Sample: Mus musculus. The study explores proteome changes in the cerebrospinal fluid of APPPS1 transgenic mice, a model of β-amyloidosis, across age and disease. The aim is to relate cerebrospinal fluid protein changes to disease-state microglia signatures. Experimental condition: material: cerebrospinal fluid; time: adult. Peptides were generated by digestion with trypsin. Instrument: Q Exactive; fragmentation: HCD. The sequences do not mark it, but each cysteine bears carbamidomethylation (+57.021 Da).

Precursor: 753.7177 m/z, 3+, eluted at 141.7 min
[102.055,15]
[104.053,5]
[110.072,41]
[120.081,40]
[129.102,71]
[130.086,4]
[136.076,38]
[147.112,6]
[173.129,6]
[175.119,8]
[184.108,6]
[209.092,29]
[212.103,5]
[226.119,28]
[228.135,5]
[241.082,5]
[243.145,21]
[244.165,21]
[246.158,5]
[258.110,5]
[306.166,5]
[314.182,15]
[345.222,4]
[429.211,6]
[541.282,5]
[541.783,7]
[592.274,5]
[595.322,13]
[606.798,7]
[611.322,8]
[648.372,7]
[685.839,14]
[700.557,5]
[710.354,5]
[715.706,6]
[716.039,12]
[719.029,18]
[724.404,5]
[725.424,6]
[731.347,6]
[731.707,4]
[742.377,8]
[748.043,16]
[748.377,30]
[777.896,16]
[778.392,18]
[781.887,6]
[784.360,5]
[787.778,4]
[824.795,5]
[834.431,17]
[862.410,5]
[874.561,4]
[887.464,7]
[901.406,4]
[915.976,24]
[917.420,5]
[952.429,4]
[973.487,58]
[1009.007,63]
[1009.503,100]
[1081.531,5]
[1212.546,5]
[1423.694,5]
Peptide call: NKADYLALVFEREDSYLGR (confidence 0.99)
Monoisotopic mass: 2258.1331 Da
Bond coverage: 12 of 18
Protein: Sulfhydryl oxidase 1 (Qsox1, Q8BND5)
Residues: 186-204
Protein's organism: Mus musculus
Explained peaks: 102.055 = imm. E, 120.081 = imm. F, 136.076 = imm. Y, 175.119 = y1, 226.119 = b2-NH3, 243.145 = b2, 314.182 = b3, 345.222 = y3, 429.211 = b4, 592.274 = b5, 595.322 = y5, 685.839 = y11^2, 710.354 = y6, 715.706 = y18^3, 716.039 = y18^3 isotope, 742.377 = y12^2, 748.043 = p-NH3^3, 748.377 = p-NH3^3 isotope, 777.896 = y13^2, 778.392 = y13^2 isotope, 834.431 = y14^2, 915.976 = y15^2, 973.487 = y16^2, 1009.007 = y17^2, 1009.503 = y17^2 isotope